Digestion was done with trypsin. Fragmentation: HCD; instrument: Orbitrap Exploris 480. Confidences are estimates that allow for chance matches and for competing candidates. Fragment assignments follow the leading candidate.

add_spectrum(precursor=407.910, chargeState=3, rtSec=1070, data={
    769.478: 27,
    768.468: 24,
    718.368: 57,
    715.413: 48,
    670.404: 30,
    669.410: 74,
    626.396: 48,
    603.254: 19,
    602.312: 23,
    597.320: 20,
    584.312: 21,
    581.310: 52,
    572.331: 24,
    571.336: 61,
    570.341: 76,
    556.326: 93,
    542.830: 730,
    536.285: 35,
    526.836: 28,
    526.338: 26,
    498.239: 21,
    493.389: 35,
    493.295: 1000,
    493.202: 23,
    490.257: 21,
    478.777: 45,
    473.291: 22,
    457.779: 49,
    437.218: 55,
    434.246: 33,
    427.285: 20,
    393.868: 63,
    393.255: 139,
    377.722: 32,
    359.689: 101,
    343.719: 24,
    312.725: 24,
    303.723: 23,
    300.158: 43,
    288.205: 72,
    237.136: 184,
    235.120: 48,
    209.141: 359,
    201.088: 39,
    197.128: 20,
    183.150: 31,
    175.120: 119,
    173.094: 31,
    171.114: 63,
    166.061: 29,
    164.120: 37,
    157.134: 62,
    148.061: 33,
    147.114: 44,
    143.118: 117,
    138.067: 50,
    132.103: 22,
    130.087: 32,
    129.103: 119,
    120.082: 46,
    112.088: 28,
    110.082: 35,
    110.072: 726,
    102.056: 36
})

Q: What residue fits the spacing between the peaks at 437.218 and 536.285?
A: Spacing 99.067 -> valine (V), residue mass 99.068.

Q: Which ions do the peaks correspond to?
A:
493.295 → y8^2
542.830 → y9^2
110.072 → immonium H
209.141 → a2
237.136 → b2
393.255 → y6^2
175.120 → y1
143.118 → int(VA-CO)
556.326 → y4-NH3
669.410 → y5-NH3
288.205 → y2
171.114 → int(VA)
437.218 → b4
457.779 → y7^2
300.158 → int(VAE)
201.088 → int(AE)
102.056 → immonium E
536.285 → b5
173.094 → int(AE-CO)
112.088 → immonium R-NH3
343.719 → y5^2

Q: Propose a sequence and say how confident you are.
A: HVAEVLERLR [firm, 99%]

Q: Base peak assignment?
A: m/z 493.295 is identified as y8^2, representing the last 8 residues (AEVLERLR), charge 2+.

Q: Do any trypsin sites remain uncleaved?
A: 1, on the C-terminal side of R8.

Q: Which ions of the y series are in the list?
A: y1, y2, y5, y6, y7, y8 and y9.

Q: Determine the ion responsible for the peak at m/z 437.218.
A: The m/z 437.218 peak is b4, meaning the first 4 residues (HVAE), charge 1+.